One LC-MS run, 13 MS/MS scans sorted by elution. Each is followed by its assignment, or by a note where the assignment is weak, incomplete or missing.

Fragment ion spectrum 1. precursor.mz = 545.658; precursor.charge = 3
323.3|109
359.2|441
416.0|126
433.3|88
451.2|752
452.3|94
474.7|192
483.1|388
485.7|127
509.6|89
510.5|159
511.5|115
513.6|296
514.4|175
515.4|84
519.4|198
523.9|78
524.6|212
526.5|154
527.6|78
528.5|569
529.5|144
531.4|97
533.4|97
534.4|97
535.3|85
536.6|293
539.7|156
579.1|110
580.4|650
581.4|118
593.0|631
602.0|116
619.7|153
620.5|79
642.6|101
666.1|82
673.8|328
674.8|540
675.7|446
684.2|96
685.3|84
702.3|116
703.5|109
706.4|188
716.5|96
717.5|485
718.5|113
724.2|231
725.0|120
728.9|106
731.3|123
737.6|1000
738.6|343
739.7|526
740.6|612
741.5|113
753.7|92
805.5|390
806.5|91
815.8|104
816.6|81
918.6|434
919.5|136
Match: [TMTpro]-QLC[Carbamidomethyl]VLHEK[TMTpro] 0.99
PTMs: a TMTpro tag on the N-terminus, carbamidomethylation on C3 and a TMTpro tag on K8
Elemental formula: C60[13C]14H125N15[15N]4O19S
Protein: Albumin (ALB, P02768)
Peptide ends: one end was not made by the enzyme
Order taken from the database: L2-C3
Identified fragments: 359.2 -> y3^2+ | 416.0 -> y4^2+ | 433.3 -> b1 | 451.2 -> y1 | 452.3 -> y1 isotope | 528.5 -> b6^2+ | 580.4 -> y2 | 581.4 -> y2 isotope | 593.0 -> b7^2+ | 602.0 -> y7^2+ | 706.4 -> b3 | 717.5 -> y3 | 718.5 -> y3 isotope | 805.5 -> b4 | 806.5 -> b4 isotope | 918.6 -> b5 | 919.5 -> b5 isotope

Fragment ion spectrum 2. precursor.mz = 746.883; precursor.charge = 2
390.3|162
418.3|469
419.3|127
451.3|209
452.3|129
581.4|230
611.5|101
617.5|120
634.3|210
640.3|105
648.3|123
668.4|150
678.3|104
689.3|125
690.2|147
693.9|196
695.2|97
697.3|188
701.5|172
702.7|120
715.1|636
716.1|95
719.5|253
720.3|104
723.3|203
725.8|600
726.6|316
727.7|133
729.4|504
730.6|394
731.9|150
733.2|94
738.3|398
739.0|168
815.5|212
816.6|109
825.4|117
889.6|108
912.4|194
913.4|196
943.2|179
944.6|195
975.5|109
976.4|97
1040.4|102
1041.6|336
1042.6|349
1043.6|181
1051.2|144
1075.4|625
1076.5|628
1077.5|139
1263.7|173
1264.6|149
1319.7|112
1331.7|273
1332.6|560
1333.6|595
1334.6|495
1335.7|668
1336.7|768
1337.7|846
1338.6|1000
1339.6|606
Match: [TMTpro]-LYSFC[Carbamidomethyl]QQSR 0.80; else other 0.20
Identified fragments: 390.3 -> y3 or a1 | 418.3 -> b1 | 419.3 -> b1 isotope | 581.4 -> b2 | 640.3 -> a3 | 668.4 -> b3 | 678.3 -> y5 | 738.3 -> p-18^2+ | 815.5 -> b4 | 816.6 -> b4 isotope | 825.4 -> y6 | 912.4 -> y7 | 975.5 -> b5 | 1075.4 -> y8

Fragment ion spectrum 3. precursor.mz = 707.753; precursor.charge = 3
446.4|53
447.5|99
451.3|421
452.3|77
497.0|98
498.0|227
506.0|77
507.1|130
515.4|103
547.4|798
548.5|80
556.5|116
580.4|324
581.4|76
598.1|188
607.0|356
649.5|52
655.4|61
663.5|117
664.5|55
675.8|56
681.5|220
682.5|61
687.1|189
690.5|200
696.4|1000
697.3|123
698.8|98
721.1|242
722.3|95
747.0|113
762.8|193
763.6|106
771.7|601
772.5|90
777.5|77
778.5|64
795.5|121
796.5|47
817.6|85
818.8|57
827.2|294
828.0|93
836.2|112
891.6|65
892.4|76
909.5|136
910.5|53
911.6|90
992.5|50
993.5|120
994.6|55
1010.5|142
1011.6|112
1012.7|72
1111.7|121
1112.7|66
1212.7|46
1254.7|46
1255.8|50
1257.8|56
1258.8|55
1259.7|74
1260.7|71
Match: [TMTpro]-PIPVTVTVTNNTEK[TMTpro] 0.99
PTMs: a TMTpro tag on the N-terminus and a TMTpro tag on K14
Elemental formula: C82[13C]14H163N19[15N]4O29
Protein: S-arrestin (SAG, P10523)
Peptide ends: one end was not made by the enzyme
Order taken from the database: P1-I2, P3-V6
Identified fragments: 451.3 -> y1 | 452.3 -> y1 isotope | 498.0 -> b7-18^2+ | 506.0 -> y6^2+ | 507.1 -> b7^2+ | 515.4 -> b2 | 547.4 -> b8-18^2+ | 556.5 -> b8^2+ | 580.4 -> y2 | 581.4 -> y2 isotope | 598.1 -> b9-18^2+ | 607.0 -> b9^2+ | 681.5 -> y3 | 682.5 -> y3 isotope | 721.1 -> b11^2+ | 771.7 -> b12^2+ | 777.5 -> y4-18 | 795.5 -> y4 | 796.5 -> y4 isotope | 827.2 -> b13-18^2+ | 836.2 -> b13^2+ | 891.6 -> y5-18 | 892.4 -> y5-17 | 909.5 -> y5 | 910.5 -> y5 isotope | 911.6 -> b6 | 992.5 -> y6-18 | 993.5 -> y6-17 | 994.6 -> y6-17 isotope | 1010.5 -> y6 | 1011.6 -> y6 isotope | 1012.7 -> b7 | 1111.7 -> b8 | 1112.7 -> b8 isotope | 1212.7 -> b9

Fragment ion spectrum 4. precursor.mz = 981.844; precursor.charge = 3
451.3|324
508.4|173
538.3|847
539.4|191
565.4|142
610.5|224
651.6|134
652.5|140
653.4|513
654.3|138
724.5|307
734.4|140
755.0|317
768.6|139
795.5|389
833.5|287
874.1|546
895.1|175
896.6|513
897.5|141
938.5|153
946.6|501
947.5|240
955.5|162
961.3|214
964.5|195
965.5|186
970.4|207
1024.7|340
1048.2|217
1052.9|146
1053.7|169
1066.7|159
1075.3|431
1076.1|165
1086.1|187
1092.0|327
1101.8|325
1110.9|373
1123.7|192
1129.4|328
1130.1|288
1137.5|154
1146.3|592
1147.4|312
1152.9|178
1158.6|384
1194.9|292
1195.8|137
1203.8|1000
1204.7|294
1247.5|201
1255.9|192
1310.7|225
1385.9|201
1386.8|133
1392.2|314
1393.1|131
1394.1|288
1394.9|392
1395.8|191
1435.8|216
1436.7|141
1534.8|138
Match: [TMTpro]-EWNVIC[Carbamidomethyl]ITDVVYNHTAAN[Deamidated]SK[TMTpro] 0.98
PTMs: a TMTpro tag on the N-terminus, carbamidomethylation on C6, deamidation on N18 and a TMTpro tag on K20
Elemental formula: C118[13C]14H205N29[15N]4O40S
Protein: Glycogen debranching enzyme (AGL, P35573)
Order taken from the database: W2-N3, C6-I7, T8-D9, Y12-H14
Identified fragments: 451.3 -> y1 | 538.3 -> y2 | 539.4 -> y2 isotope | 610.5 -> b7^2+ | 653.4 -> y3 | 654.3 -> y3 isotope | 724.5 -> y4 | 734.4 -> b3 | 755.0 -> y11^2+ | 795.5 -> y5 | 833.5 -> b4 | 896.6 -> y6 | 897.5 -> y6 isotope | 946.6 -> b5 | 947.5 -> b5 isotope | 1024.7 -> b14^2+ | 1075.3 -> b15^2+ | 1101.8 -> b16-18^2+ | 1110.9 -> b16^2+ | 1146.3 -> b17^2+ | 1203.8 -> b18^2+ | 1255.9 -> y19^2+ | 1310.7 -> y9 | 1435.8 -> b9 | 1436.7 -> b9 isotope | 1534.8 -> b10

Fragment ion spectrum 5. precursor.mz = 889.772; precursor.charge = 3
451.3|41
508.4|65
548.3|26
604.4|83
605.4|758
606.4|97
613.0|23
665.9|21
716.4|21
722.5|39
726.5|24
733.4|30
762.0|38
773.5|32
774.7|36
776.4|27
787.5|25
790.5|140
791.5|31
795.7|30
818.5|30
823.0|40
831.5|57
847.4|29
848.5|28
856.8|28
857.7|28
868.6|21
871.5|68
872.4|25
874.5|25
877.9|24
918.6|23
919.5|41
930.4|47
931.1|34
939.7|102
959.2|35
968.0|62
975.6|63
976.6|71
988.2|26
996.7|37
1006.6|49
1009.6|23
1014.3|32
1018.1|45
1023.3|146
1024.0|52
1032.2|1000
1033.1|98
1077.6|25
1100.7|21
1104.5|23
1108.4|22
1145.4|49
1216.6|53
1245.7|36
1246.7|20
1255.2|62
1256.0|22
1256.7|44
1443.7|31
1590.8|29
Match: C[Carbamidomethyl]HDFQC[Carbamidomethyl]ALLANLFASEGQPGK[TMTpro] 0.99
PTMs: carbamidomethylation on C1, carbamidomethylation on C6 and a TMTpro tag on K21
Elemental formula: C110[13C]7H180N30[15N]2O35S2
Protein: Ester hydrolase C11orf54 (C11orf54, Q9H0W9)
Order taken from the database: C1-L8, S15-E16
Identified fragments: 451.3 -> y1 | 508.4 -> y2 | 605.4 -> y3 | 606.4 -> y3 isotope | 665.9 -> b11^2+ | 722.5 -> b12^2+ | 726.5 -> y11^2+ | 733.4 -> y4 | 762.0 -> y12^2+ | 790.5 -> y5 | 791.5 -> y5 isotope | 818.5 -> y13^2+ | 831.5 -> b14^2+ | 939.7 -> b16^2+ | 968.0 -> b17^2+ | 1006.6 -> y7 | 1023.3 -> b18-18^2+ | 1032.2 -> b18^2+ | 1077.6 -> y8 | 1145.4 -> b9 | 1216.6 -> b10 | 1443.7 -> b12 | 1590.8 -> b13

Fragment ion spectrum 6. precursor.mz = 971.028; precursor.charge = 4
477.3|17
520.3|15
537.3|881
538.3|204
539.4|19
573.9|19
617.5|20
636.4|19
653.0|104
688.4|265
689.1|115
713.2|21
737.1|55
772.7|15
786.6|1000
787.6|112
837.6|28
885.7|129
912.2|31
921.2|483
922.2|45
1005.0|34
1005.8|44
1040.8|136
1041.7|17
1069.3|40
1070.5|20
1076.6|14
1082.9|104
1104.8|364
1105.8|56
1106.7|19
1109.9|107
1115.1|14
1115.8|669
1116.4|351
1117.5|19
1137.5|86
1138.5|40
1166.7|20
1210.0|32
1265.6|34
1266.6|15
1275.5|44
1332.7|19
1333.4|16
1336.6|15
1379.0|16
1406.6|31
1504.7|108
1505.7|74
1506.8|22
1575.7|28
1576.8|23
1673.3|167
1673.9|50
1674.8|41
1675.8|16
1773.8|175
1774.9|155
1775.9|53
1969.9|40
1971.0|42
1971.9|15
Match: [TMTpro]-K[TMTpro]PAAGLSAAPVPTAPAAGAPLMDFGN[Deamidated]DFVPPAPR 0.85; else other 0.15
PTMs: a TMTpro tag on the N-terminus, a TMTpro tag on K1 and deamidation on N26
Elemental formula: C165[13C]14H280N40[15N]4O49S
Protein: Reticulon-4 (RTN4, Q9NQC3)
Order taken from the database: K1-A8, P12-T13, P15-A16, P20-L21, D23-F24, G25-V29, P30-R34
Identified fragments: 537.3 -> y5 | 538.3 -> y5 isotope | 653.0 -> b8^2+ | 688.4 -> b9^2+ | 737.1 -> b10^2+ | 786.6 -> b11^2+ | 837.6 -> y15^2+ | 885.7 -> b13^2+ | 921.2 -> b14^2+ | 1005.0 -> b16^2+ | 1040.8 -> b17^2+ | 1069.3 -> b18^2+ | 1104.8 -> b19^2+ | 1210.0 -> b21^2+ | 1275.5 -> b22^2+ | 1406.6 -> b24^2+ | 1673.3 -> b29^2+ | 1673.9 -> y15 | 1674.8 -> y15 isotope

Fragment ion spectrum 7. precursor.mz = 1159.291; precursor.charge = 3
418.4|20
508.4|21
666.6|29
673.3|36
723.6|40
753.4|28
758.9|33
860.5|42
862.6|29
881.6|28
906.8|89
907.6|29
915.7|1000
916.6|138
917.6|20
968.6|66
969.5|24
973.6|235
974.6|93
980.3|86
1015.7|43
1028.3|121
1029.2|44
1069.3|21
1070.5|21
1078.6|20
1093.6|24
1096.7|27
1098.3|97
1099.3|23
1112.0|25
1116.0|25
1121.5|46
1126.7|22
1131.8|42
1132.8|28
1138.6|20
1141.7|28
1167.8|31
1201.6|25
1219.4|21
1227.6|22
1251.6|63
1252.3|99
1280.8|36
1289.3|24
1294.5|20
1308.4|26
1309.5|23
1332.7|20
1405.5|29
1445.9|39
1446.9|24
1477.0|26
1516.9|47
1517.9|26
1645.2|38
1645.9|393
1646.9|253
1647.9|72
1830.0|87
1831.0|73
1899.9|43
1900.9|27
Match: [TMTpro]-IQENALPMMLAEPPQNLIAQSQSGTGK[TMTpro] with an M+1 precursor 0.85; else other 0.15
PTMs: a TMTpro tag on the N-terminus and a TMTpro tag on K27
Elemental formula: C138[13C]14H254N36[15N]4O47S2
Protein: ATP-dependent RNA helicase DDX19A (DDX19A, Q9NUU7)
Order taken from the database: Q2-A5, P7-M8, P13-L17, I18-A19, G24-T25, G26-K27
Identified fragments: 418.4 -> b1 | 508.4 -> y2 | 753.4 -> y5 | 860.5 -> b5 | 881.6 -> y6 | 906.8 -> y15-18^2+ | 915.7 -> y15^2+ | 968.6 -> y7 | 969.5 -> y7 isotope | 973.6 -> b6 | 974.6 -> b6 isotope | 980.3 -> y16^2+ | 1015.7 -> y17^2+ | 1078.6 -> y8-18 | 1096.7 -> y8 | 1098.3 -> b17^2+ | 1201.6 -> b8 | 1280.8 -> y10 | 1308.4 -> y22^2+ | 1332.7 -> b9 | 1405.5 -> b23^2+ | 1445.9 -> b10 | 1446.9 -> b10 isotope | 1516.9 -> b11 | 1517.9 -> b11 isotope | 1645.9 -> b12 | 1646.9 -> b12 isotope | 1830.0 -> y15 | 1831.0 -> y15 isotope

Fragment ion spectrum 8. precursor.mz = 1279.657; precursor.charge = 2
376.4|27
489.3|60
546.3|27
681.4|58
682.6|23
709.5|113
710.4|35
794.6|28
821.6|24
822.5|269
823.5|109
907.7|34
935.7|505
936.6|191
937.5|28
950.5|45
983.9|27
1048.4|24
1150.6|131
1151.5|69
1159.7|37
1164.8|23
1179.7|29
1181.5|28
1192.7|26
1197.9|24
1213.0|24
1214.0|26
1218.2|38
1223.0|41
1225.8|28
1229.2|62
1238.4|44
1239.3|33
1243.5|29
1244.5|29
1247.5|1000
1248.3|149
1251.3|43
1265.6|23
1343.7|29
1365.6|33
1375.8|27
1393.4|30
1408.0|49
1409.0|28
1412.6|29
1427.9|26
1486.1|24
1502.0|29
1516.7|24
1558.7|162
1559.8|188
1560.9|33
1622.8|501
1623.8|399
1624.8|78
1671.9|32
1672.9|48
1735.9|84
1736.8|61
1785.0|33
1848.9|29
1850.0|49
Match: [TMTpro]-AIGYLIPLM[Oxidation]DAEYANYYTR with an M+1 precursor 0.99
PTMs: a TMTpro tag on the N-terminus and oxidation on M9
Elemental formula: C112[13C]7H178N24[15N]2O34S
Protein: Splicing factor 3B subunit 1 (SF3B1, O75533)
Order taken from the database: P7-L8, A11-E12, Y13-R19
Identified fragments: 376.4 -> b1 | 489.3 -> b2 | 546.3 -> b3 | 681.4 -> a4 | 709.5 -> b4 | 710.4 -> b4 isotope | 794.6 -> a5 | 822.5 -> b5 | 823.5 -> b5 isotope | 907.7 -> a6 | 935.7 -> b6 | 936.6 -> b6 isotope | 950.5 -> y7 | 1150.6 -> y9 | 1151.5 -> y9 isotope | 1265.6 -> y10 | 1408.0 -> b10 | 1409.0 -> b10 isotope | 1412.6 -> y11 | 1622.8 -> y13 | 1623.8 -> y13 isotope | 1735.9 -> y14 | 1736.8 -> y14 isotope | 1848.9 -> y15

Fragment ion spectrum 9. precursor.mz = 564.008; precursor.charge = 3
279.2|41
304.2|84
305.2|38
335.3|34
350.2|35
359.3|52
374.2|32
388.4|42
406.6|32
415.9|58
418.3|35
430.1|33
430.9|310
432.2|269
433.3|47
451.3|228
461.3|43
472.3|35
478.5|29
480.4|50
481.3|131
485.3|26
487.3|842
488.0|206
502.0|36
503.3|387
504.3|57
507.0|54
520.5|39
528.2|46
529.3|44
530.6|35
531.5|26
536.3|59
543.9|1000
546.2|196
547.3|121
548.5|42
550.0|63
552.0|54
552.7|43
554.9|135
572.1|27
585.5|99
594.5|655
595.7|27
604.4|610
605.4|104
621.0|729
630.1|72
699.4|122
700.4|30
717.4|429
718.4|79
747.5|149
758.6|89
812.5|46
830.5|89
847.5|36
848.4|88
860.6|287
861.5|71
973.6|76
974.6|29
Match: [TMTpro]-IISELILTAQER 0.99
PTMs: a TMTpro tag on the N-terminus
Elemental formula: C69[13C]7H133N17[15N]2O23
Protein: Far upstream element-binding protein 3 (FUBP3, Q96I24)
Peptide ends: one end was not made by the enzyme
Order taken from the database: I2-E4
Identified fragments: 304.2 -> y2 | 359.3 -> y6^2+ | 415.9 -> y7^2+ | 418.3 -> b1 | 430.9 -> b5^2+ | 432.2 -> y3 | 433.3 -> y3 isotope | 472.3 -> y8^2+ | 485.3 -> y4-18 | 487.3 -> b6^2+ | 503.3 -> y4 | 504.3 -> y4 isotope | 543.9 -> b7^2+ | 585.5 -> b8-18^2+ | 594.5 -> b8^2+ | 604.4 -> y5 | 605.4 -> y5 isotope | 621.0 -> b9-18^2+ | 630.1 -> b9^2+ | 699.4 -> y6-18 | 717.4 -> y6 | 718.4 -> y6 isotope | 747.5 -> b4 | 758.6 -> b11^2+ | 830.5 -> y7 | 860.6 -> b5 | 861.5 -> b5 isotope | 973.6 -> b6 | 974.6 -> b6 isotope

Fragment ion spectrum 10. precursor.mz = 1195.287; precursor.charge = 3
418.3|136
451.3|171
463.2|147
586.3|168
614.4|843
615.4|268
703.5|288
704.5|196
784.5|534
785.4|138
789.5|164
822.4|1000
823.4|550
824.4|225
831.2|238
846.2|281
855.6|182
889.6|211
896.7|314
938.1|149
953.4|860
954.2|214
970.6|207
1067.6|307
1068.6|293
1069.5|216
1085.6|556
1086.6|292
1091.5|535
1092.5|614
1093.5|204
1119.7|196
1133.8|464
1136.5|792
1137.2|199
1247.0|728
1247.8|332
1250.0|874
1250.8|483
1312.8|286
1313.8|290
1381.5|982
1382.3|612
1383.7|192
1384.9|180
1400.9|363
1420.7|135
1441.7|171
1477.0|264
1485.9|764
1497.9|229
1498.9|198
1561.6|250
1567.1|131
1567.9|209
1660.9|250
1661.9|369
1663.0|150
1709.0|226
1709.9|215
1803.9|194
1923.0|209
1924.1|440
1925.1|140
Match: [TMTpro]-ISVVWN[Deamidated]DDSSSTLTIYNANIDDAGIYK[TMTpro] 0.60; else [TMTpro]-ISVVWNDDSSSTLTIYN[Deamidated]ANIDDAGIYK[TMTpro] 0.20; else other 0.20
The site of the modification is ambiguous.
Protein: Neural cell adhesion molecule 1 (NCAM1, P13591)
Identified fragments for the first candidate: 418.3 -> b1 | 451.3 -> y1 | 586.3 -> b3-18 | 614.4 -> y2 | 615.4 -> y2 isotope | 703.5 -> b4 | 784.5 -> y4 | 785.4 -> y4 isotope | 831.2 -> y12^2+ | 855.6 -> y5 or b13^2+ | 889.6 -> b5 | 938.1 -> y14^2+ | 970.6 -> y6 | 1085.6 -> y7 | 1086.6 -> y7 isotope | 1119.7 -> b7 | 1136.5 -> b18^2+ | 1250.0 -> b20^2+ | 1312.8 -> y9 | 1313.8 -> y9 isotope | 1383.7 -> y10 | 1384.9 -> y10 isotope | 1400.9 -> b23^2+ | 1477.0 -> b25-18^2+ | 1485.9 -> b25^2+ | 1497.9 -> y11 | 1498.9 -> y11 isotope | 1567.1 -> b26^2+ | 1660.9 -> y12 | 1924.1 -> b15 | 1925.1 -> b15 isotope

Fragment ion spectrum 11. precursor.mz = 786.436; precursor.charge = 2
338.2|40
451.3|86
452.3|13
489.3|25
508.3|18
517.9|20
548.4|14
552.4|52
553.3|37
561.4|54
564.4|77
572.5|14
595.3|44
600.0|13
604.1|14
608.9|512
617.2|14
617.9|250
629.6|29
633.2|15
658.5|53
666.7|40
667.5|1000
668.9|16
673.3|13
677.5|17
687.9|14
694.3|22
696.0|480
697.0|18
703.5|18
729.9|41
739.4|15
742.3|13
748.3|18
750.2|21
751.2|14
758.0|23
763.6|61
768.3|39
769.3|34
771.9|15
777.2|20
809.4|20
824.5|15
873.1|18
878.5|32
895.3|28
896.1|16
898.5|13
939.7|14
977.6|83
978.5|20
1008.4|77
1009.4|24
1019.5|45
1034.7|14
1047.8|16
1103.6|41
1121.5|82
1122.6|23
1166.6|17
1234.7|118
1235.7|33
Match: [TMTpro]-TFPLDVGSIVGY 0.90
PTMs: a TMTpro tag on the N-terminus
Elemental formula: C68[13C]7H115N13[15N]2O21
Protein: Prolyl endopeptidase (PREP, P48147)
Peptide ends: one end was not made by the enzyme
Order taken from the database: T1-F2, P3-L4, G7-S8, V10-Y12
Identified fragments: 338.2 -> y3 | 451.3 -> y4 | 452.3 -> y4 isotope | 553.3 -> b2 | 595.3 -> y6 | 694.3 -> y7 | 763.6 -> b4 | 809.4 -> y8 | 878.5 -> b5 | 977.6 -> b6 | 978.5 -> b6 isotope | 1019.5 -> y10 | 1103.6 -> b8-18 | 1121.5 -> b8 | 1122.6 -> b8 isotope | 1234.7 -> b9 | 1235.7 -> b9 isotope

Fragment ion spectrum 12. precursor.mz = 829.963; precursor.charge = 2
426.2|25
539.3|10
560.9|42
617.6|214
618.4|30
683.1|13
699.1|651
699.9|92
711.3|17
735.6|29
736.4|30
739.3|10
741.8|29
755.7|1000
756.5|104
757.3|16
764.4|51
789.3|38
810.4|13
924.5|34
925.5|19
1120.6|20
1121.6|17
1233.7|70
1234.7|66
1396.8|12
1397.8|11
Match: [TMTpro]-SAAIYNPVIYIM 0.90
PTMs: a TMTpro tag on the N-terminus
Elemental formula: C72[13C]7H124N14[15N]2O20S
Protein: Rhodopsin (RHO, P08100)
Peptide ends: one end was not made by the enzyme
Order taken from the database: S1-Y5, P7-V8, I11-M12
Identified fragments: 426.2 -> y3 | 539.3 -> y4 | 810.4 -> b5 | 924.5 -> b6 | 925.5 -> b6 isotope | 1120.6 -> b8 | 1121.6 -> b8 isotope | 1233.7 -> b9 | 1234.7 -> b9 isotope | 1396.8 -> b10 | 1397.8 -> b10 isotope

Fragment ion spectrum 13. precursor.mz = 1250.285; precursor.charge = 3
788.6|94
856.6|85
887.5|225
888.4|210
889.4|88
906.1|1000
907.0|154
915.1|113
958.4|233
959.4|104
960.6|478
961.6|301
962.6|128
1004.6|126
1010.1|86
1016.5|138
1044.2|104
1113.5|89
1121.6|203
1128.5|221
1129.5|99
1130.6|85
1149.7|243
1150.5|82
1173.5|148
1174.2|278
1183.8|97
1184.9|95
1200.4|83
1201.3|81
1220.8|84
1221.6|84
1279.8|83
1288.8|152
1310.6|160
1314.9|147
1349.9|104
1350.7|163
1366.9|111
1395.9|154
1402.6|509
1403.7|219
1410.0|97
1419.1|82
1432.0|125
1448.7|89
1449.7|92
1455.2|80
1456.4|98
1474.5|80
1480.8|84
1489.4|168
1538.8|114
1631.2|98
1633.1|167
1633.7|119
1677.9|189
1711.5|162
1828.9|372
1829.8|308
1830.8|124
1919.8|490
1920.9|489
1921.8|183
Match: [TMTpro]-GSPELVAGLC[Carbamidomethyl]NPETVPTDFAQMLQSYTAAGYR with an M+1 precursor 0.90
PTMs: a TMTpro tag on the N-terminus and carbamidomethylation on C10
Elemental formula: C158[13C]7H256N40[15N]2O53S2
Protein: Polyamine-transporting ATPase 13A2 (ATP13A2, Q9NQ11)
Order taken from the database: G1-L5, G8-L9, C10-N11, P12-T14, P16-L23, Q24-R32
Identified fragments: 887.5 -> b6 | 958.4 -> b7 | 959.4 -> b7 isotope | 960.6 -> y17^2+ | 1010.1 -> y18^2+ | 1016.5 -> y9 | 1128.5 -> b9 | 1173.5 -> y21^2+ | 1310.6 -> y23^2+ or b22^2+ | 1366.9 -> b23^2+ or y24^2+ | 1395.9 -> y25^2+ | 1402.6 -> b11 | 1403.7 -> b11 isotope | 1480.8 -> y27^2+ | 1828.9 -> b15 | 1829.8 -> b15 isotope | 1919.8 -> y17 | 1920.9 -> y17 isotope

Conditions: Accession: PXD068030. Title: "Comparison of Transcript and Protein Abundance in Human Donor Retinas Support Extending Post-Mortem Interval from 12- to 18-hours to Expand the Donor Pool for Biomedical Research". organism=Homo sapiens. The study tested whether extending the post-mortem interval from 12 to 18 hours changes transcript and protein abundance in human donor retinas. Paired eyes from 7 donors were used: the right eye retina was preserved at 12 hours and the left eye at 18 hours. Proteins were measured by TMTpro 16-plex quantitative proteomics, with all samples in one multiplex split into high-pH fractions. Experimental condition: material: retina (macular punch inferior to fovea); mixed in multiplex: post-mortem interval 12 h and 18 h, 7 donors; fraction: high pH fraction 30% acetonitrile. The proteins were cleaved with trypsin. The fragmentation method was CID, and the measurements were made on Orbitrap Eclipse. Fragments were measured at unit resolution, so match them within 0.5 m/z.